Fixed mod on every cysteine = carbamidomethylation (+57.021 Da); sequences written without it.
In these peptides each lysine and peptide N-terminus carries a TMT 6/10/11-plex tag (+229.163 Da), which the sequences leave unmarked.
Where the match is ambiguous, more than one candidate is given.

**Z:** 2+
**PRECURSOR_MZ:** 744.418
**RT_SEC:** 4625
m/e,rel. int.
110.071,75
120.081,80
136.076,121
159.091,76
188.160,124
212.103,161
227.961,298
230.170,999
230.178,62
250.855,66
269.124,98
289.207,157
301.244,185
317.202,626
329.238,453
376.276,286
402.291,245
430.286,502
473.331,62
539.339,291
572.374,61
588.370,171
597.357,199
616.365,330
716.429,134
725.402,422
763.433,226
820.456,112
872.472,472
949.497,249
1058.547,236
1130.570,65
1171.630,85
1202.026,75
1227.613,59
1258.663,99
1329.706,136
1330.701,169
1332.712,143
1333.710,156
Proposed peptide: SIWFGEYK
Confidence: 99%
Other candidates: none
Molecular formula: C67[13C]8H108N12[15N]2O17; Theoretical neutral mass: 1486.8226 Da; Cleavages seen: 7 of 7; Source protein: Elongation factor 1-gamma (eEF1gamma, Q9NJH0); Protein positions: 315-322; Species: Drosophila melanogaster; Neutral mass: 1486.821 Da
Annotation: Imm-F 120.081 | Imm-Y 136.076 | Imm-W 159.091 | intact tag 230.170 | a1 289.207 | b1 317.202 | y1 376.276 | a2 402.291 | b2 430.286 | y2 539.339 | a3 588.370 | b3 616.365 | y4 725.402 | b4 763.433 | b5 820.456 | y5 872.472 | b6 949.497 | y6 1058.547 | y7 1171.630

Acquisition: The biological material was derived from Drosophila melanogaster. Experimental condition: material: embryos; time: 18-24 h after egg laying; extract: anti-HA immunoprecipitation; mixed conditions: BRWD3-HA IP and Oregon-R control IP, 3 replicates each. Proteolysis: trypsin. How were the spectra acquired? On Orbitrap Fusion, using HCD.